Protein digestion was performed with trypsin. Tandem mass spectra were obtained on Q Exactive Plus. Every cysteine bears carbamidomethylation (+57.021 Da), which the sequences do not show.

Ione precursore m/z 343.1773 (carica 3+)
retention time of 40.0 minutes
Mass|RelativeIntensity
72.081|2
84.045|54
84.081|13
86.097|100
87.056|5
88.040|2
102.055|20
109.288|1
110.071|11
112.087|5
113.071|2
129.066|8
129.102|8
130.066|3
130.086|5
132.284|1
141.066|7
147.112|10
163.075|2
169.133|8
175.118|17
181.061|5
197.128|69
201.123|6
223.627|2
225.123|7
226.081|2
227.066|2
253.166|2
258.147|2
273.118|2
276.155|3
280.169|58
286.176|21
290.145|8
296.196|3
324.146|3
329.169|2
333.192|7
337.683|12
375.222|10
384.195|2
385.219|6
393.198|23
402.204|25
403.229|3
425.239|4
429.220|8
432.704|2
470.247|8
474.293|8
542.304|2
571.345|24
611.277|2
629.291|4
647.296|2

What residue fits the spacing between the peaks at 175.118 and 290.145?
The spacing of 115.027 matches aspartate (D), whose residue mass is 115.027.

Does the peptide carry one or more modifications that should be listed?
Yes. Reportable: cyclisation to pyroglutamate on the N-terminus.

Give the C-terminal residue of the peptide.
Arginine, R.

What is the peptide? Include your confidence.
(-17.03)-QLDELRDR
Posterior probability: 0.98

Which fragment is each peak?
- 175.118: y1
- 290.145: y2
- 223.627: y3 2+
- 280.169: y4 2+
- 402.204: y6 2+
- 225.123: b2
- 273.118: y2-NH3
- 429.220: y3-NH3
- 542.304: y4-NH3
- 393.198: y6-H2O 2+
- 84.045: a1
- 197.128: a2
- 385.219: int. LRD
- 86.097: Imm-L/I
- 88.040: Imm-D
- 102.055: Imm-E
- 112.087: Imm-R-NH3

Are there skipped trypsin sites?
1 (after R6).

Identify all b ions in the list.
b2.

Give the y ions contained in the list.
y1, y2, y3, y4 and y6.